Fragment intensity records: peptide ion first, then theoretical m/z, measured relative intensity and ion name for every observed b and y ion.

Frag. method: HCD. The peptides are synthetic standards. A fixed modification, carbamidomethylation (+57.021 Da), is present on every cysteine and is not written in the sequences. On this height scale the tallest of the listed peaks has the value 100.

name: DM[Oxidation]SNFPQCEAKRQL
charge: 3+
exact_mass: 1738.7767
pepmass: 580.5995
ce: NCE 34
peaks:
- {mz: 132.102, intensity: 21, assignment: "y1"}
- {mz: 260.160, intensity: 3, assignment: "y2"}
- {mz: 263.070, intensity: 37, assignment: "b2"}
- {mz: 308.200, intensity: 5, assignment: "y5++"}
- {mz: 350.102, intensity: 4, assignment: "b3"}
- {mz: 416.262, intensity: 17, assignment: "y3"}
- {mz: 452.737, intensity: 9, assignment: "y7++"}
- {mz: 516.766, intensity: 10, assignment: "y8++"}
- {mz: 544.357, intensity: 9, assignment: "y4"}
- {mz: 565.293, intensity: 100, assignment: "y9++"}
- {mz: 611.213, intensity: 4, assignment: "b5"}
- {mz: 615.394, intensity: 16, assignment: "y5"}
- {mz: 638.827, intensity: 20, assignment: "y10++"}
- {mz: 695.848, intensity: 8, assignment: "y11++"}
- {mz: 739.364, intensity: 14, assignment: "y12++"}
- {mz: 744.436, intensity: 12, assignment: "y6"}
- {mz: 904.467, intensity: 30, assignment: "y7"}
- {mz: 1032.526, intensity: 11, assignment: "y8"}
- {mz: 1129.578, intensity: 24, assignment: "y9"}

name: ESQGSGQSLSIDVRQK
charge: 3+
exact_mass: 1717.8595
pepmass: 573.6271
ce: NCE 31
peaks:
- {mz: 147.113, intensity: 21, assignment: "y1"}
- {mz: 217.082, intensity: 10, assignment: "b2"}
- {mz: 265.674, intensity: 4, assignment: "y4++"}
- {mz: 423.246, intensity: 15, assignment: "y7++"}
- {mz: 479.788, intensity: 7, assignment: "y8++"}
- {mz: 523.304, intensity: 29, assignment: "y9++"}
- {mz: 530.341, intensity: 18, assignment: "y4"}
- {mz: 587.333, intensity: 9, assignment: "y10++"}
- {mz: 615.844, intensity: 48, assignment: "y11++"}
- {mz: 645.368, intensity: 18, assignment: "y5"}
- {mz: 659.360, intensity: 25, assignment: "y12++"}
- {mz: 687.870, intensity: 100, assignment: "y13++"}
- {mz: 751.900, intensity: 13, assignment: "y14++"}
- {mz: 758.452, intensity: 7, assignment: "y6"}
- {mz: 845.484, intensity: 28, assignment: "y7"}
- {mz: 958.568, intensity: 5, assignment: "y8"}
- {mz: 1045.600, intensity: 7, assignment: "y9"}

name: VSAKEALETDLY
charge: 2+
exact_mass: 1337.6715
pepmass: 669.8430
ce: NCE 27
peaks:
- {mz: 182.081, intensity: 23, assignment: "y1"}
- {mz: 187.108, intensity: 9, assignment: "b2"}
- {mz: 258.145, intensity: 1, assignment: "b3"}
- {mz: 295.165, intensity: 19, assignment: "y2"}
- {mz: 350.205, intensity: 1, assignment: "b7++"}
- {mz: 386.240, intensity: 3, assignment: "b4"}
- {mz: 410.192, intensity: 2, assignment: "y3"}
- {mz: 414.727, intensity: 11, assignment: "b8++"}
- {mz: 465.251, intensity: 5, assignment: "b9++"}
- {mz: 511.240, intensity: 2, assignment: "y4"}
- {mz: 515.282, intensity: 5, assignment: "b5"}
- {mz: 522.764, intensity: 36, assignment: "b10++"}
- {mz: 579.306, intensity: 3, assignment: "b11++"}
- {mz: 586.320, intensity: 11, assignment: "b6"}
- {mz: 640.282, intensity: 1, assignment: "y5"}
- {mz: 699.404, intensity: 24, assignment: "b7"}
- {mz: 753.367, intensity: 1, assignment: "y6"}
- {mz: 828.446, intensity: 23, assignment: "b8"}
- {mz: 929.494, intensity: 8, assignment: "b9"}
- {mz: 1044.521, intensity: 100, assignment: "b10"}
- {mz: 1081.541, intensity: 1, assignment: "y9"}
- {mz: 1152.578, intensity: 3, assignment: "y10"}
- {mz: 1157.605, intensity: 13, assignment: "b11"}
- {mz: 1239.610, intensity: 2, assignment: "y11"}

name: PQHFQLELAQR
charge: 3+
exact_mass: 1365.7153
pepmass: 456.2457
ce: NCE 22
peaks:
- {mz: 175.119, intensity: 17, assignment: "y1"}
- {mz: 244.153, intensity: 20, assignment: "y4++"}
- {mz: 319.656, intensity: 86, assignment: "b5++"}
- {mz: 363.178, intensity: 28, assignment: "b3"}
- {mz: 374.215, intensity: 81, assignment: "y3"}
- {mz: 376.198, intensity: 57, assignment: "b6++"}
- {mz: 429.246, intensity: 17, assignment: "y7++"}
- {mz: 440.719, intensity: 68, assignment: "b7++"}
- {mz: 487.299, intensity: 99, assignment: "y4"}
- {mz: 497.261, intensity: 34, assignment: "b8++"}
- {mz: 616.341, intensity: 100, assignment: "y5"}
- {mz: 635.339, intensity: 22, assignment: "y10++"}
- {mz: 638.305, intensity: 38, assignment: "b5"}
- {mz: 729.425, intensity: 54, assignment: "y6"}

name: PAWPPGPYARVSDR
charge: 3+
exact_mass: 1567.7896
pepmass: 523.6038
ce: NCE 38
peaks:
- {mz: 169.097, intensity: 37, assignment: "b2"}
- {mz: 175.119, intensity: 100, assignment: "y1"}
- {mz: 352.196, intensity: 7, assignment: "y6++"}
- {mz: 355.176, intensity: 8, assignment: "b3"}
- {mz: 377.178, intensity: 4, assignment: "y3"}
- {mz: 452.229, intensity: 6, assignment: "b4"}
- {mz: 482.254, intensity: 4, assignment: "y8++"}
- {mz: 510.765, intensity: 11, assignment: "y9++"}
- {mz: 559.291, intensity: 72, assignment: "y10++"}
- {mz: 607.817, intensity: 81, assignment: "y11++"}
- {mz: 700.857, intensity: 10, assignment: "y12++"}
- {mz: 736.376, intensity: 11, assignment: "y13++"}
- {mz: 937.457, intensity: 3, assignment: "b9"}
- {mz: 1117.575, intensity: 3, assignment: "y10"}

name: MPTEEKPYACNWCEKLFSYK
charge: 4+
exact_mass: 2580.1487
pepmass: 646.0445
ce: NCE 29
peaks:
- {mz: 147.113, intensity: 28, assignment: "y1"}
- {mz: 199.108, intensity: 10, assignment: "y3++"}
- {mz: 229.101, intensity: 6, assignment: "b2"}
- {mz: 310.176, intensity: 8, assignment: "y2"}
- {mz: 330.148, intensity: 4, assignment: "b3"}
- {mz: 397.208, intensity: 14, assignment: "y3"}
- {mz: 524.244, intensity: 5, assignment: "b9++"}
- {mz: 537.768, intensity: 7, assignment: "y8++"}
- {mz: 544.277, intensity: 10, assignment: "y4"}
- {mz: 622.617, intensity: 11, assignment: "y14+++"}
- {mz: 630.808, intensity: 8, assignment: "y9++"}
- {mz: 657.361, intensity: 13, assignment: "y5"}
- {mz: 687.829, intensity: 5, assignment: "y10++"}
- {mz: 708.329, intensity: 10, assignment: "y16+++"}
- {mz: 751.343, intensity: 18, assignment: "y17+++"}
- {mz: 767.844, intensity: 12, assignment: "y11++"}
- {mz: 785.026, intensity: 54, assignment: "y18+++"}
- {mz: 803.363, intensity: 13, assignment: "y12++"}
- {mz: 817.377, intensity: 100, assignment: "y19+++"}
- {mz: 884.895, intensity: 6, assignment: "y13++"}
- {mz: 914.498, intensity: 6, assignment: "y7"}
- {mz: 933.421, intensity: 55, assignment: "y14++"}
- {mz: 997.469, intensity: 11, assignment: "y15++"}
- {mz: 1061.990, intensity: 6, assignment: "y16++"}
- {mz: 1074.529, intensity: 11, assignment: "y8"}
- {mz: 1126.511, intensity: 10, assignment: "y17++"}
- {mz: 1177.035, intensity: 5, assignment: "y18++"}
- {mz: 1374.651, intensity: 3, assignment: "y10"}

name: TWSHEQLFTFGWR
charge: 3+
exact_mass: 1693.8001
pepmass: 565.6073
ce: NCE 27
peaks:
- {mz: 175.119, intensity: 5, assignment: "y1"}
- {mz: 283.148, intensity: 5, assignment: "y4++"}
- {mz: 288.134, intensity: 13, assignment: "b2"}
- {mz: 333.672, intensity: 6, assignment: "y5++"}
- {mz: 385.167, intensity: 12, assignment: "b6++"}
- {mz: 418.220, intensity: 38, assignment: "y3"}
- {mz: 441.709, intensity: 10, assignment: "b7++"}
- {mz: 515.243, intensity: 2, assignment: "b8++"}
- {mz: 565.288, intensity: 86, assignment: "y4"}
- {mz: 565.767, intensity: 13, assignment: "b9++"}
- {mz: 641.268, intensity: 3, assignment: "b5"}
- {mz: 660.828, intensity: 6, assignment: "y10++"}
- {mz: 666.336, intensity: 100, assignment: "y5"}
- {mz: 704.344, intensity: 33, assignment: "y11++"}
- {mz: 769.326, intensity: 31, assignment: "b6"}
- {mz: 797.383, intensity: 9, assignment: "y12++"}
- {mz: 813.404, intensity: 37, assignment: "y6"}
- {mz: 882.410, intensity: 38, assignment: "b7"}
- {mz: 926.488, intensity: 11, assignment: "y7"}
- {mz: 1029.479, intensity: 8, assignment: "b8"}
- {mz: 1054.547, intensity: 2, assignment: "y8"}
- {mz: 1130.526, intensity: 4, assignment: "b9"}
- {mz: 1183.589, intensity: 5, assignment: "y9"}

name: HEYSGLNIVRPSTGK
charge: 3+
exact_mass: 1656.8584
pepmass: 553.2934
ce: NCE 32
peaks:
- {mz: 147.113, intensity: 69, assignment: "y1"}
- {mz: 204.134, intensity: 34, assignment: "y2"}
- {mz: 267.109, intensity: 100, assignment: "b2"}
- {mz: 430.172, intensity: 14, assignment: "b3"}
- {mz: 486.285, intensity: 19, assignment: "y9++"}
- {mz: 489.267, intensity: 27, assignment: "y5"}
- {mz: 571.338, intensity: 15, assignment: "y11++"}
- {mz: 574.226, intensity: 36, assignment: "b5"}
- {mz: 585.307, intensity: 17, assignment: "b10++"}
- {mz: 614.854, intensity: 34, assignment: "y12++"}
- {mz: 645.368, intensity: 23, assignment: "y6"}
- {mz: 687.310, intensity: 20, assignment: "b6"}
- {mz: 696.386, intensity: 76, assignment: "y13++"}
- {mz: 744.436, intensity: 50, assignment: "y7"}
- {mz: 756.384, intensity: 28, assignment: "b14++"}
- {mz: 760.907, intensity: 49, assignment: "y14++"}
- {mz: 801.353, intensity: 37, assignment: "b7"}
- {mz: 857.520, intensity: 19, assignment: "y8"}
- {mz: 971.563, intensity: 42, assignment: "y9"}

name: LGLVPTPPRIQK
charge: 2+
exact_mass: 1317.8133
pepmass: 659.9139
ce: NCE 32
peaks:
- {mz: 147.113, intensity: 3, assignment: "y1"}
- {mz: 171.113, intensity: 7, assignment: "b2"}
- {mz: 284.197, intensity: 40, assignment: "b3"}
- {mz: 369.735, intensity: 16, assignment: "y6++"}
- {mz: 383.265, intensity: 3, assignment: "b4"}
- {mz: 420.259, intensity: 2, assignment: "y7++"}
- {mz: 468.785, intensity: 9, assignment: "y8++"}
- {mz: 518.319, intensity: 2, assignment: "y9++"}
- {mz: 641.409, intensity: 2, assignment: "y5"}
- {mz: 738.462, intensity: 19, assignment: "y6"}
- {mz: 839.510, intensity: 5, assignment: "y7"}
- {mz: 936.562, intensity: 100, assignment: "y8"}
- {mz: 1035.631, intensity: 2, assignment: "y9"}

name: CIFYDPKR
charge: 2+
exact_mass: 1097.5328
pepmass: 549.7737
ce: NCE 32
peaks:
- {mz: 175.119, intensity: 32, assignment: "y1"}
- {mz: 274.122, intensity: 26, assignment: "b2"}
- {mz: 400.267, intensity: 61, assignment: "y3"}
- {mz: 413.216, intensity: 10, assignment: "y6++"}
- {mz: 421.190, intensity: 8, assignment: "b3"}
- {mz: 515.294, intensity: 13, assignment: "y4"}
- {mz: 678.357, intensity: 28, assignment: "y5"}
- {mz: 825.425, intensity: 100, assignment: "y6"}